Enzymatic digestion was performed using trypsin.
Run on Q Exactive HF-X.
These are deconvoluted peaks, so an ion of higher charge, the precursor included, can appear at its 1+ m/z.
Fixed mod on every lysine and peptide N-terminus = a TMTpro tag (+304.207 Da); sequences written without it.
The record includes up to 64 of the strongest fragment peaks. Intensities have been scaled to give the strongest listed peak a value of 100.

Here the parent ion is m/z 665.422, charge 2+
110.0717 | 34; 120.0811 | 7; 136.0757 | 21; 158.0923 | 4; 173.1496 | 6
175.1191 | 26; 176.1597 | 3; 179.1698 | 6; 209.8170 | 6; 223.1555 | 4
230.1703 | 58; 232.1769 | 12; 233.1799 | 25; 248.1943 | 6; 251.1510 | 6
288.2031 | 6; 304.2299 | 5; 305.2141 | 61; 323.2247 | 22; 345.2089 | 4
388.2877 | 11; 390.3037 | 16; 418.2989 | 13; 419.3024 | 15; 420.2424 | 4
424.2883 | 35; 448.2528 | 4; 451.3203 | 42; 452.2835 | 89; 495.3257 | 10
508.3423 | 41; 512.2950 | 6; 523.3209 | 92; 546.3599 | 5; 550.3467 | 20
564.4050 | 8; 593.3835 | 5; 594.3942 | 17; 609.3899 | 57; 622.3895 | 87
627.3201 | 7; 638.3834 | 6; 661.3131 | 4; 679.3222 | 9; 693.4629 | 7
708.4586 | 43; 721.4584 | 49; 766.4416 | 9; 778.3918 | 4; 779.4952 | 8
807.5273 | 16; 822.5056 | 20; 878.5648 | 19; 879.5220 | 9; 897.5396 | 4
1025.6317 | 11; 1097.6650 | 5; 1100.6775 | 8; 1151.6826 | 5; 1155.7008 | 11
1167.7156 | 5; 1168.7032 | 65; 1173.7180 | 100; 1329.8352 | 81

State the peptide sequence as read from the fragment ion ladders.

The precursor sits at m/z 665.422 with charge 2+, so the neutral mass is 1328.829 Da.

The y series goes from the C-terminus, and its starting value is water plus a proton (19.018):
y1 451.3203: +432.3025 = K(+304.21)
y2 508.3423: +57.0220 = G
y3 609.3899: +101.0476 = T
y4 708.4586: +99.0687 = V
y5 807.5273: +99.0687 = V
y6 878.5648: +71.0375 = A
Last y ion to whole peptide (MH+): 451.27 = F with the terminal +304.21

b ions in order from the N-terminus, measured from a proton (1.007):
b1 452.2835: +451.2762 = F with the terminal +304.21
b2 523.3209: +71.0374 = A
b3 622.3895: +99.0686 = V
b4 721.4584: +99.0689 = V
b5 822.5056: +101.0472 = T
b6 879.5220: +57.0164 = G
Step from the final b ion to the whole peptide (MH+ - H2O): 432.30 = K(+304.21)

The match is the peptide FAVVTGK. Its calculated mass is 1328.831 Da.

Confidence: very strong
Explained peaks:
* 451.32 = y1
* 508.34 = y2
* 609.39 = y3
* 708.46 = y4
* 807.53 = y5
* 878.56 = y6
* 452.28 = b1
* 523.32 = b2
* 622.39 = b3
* 721.46 = b4
* 822.51 = b5
* 879.52 = b6
* 424.29 = a1
* 495.33 = a2
* 594.39 = a3
* 693.46 = a4
* 1329.84 = prec
* 120.08 = immonium F
* 305.21 = intact tag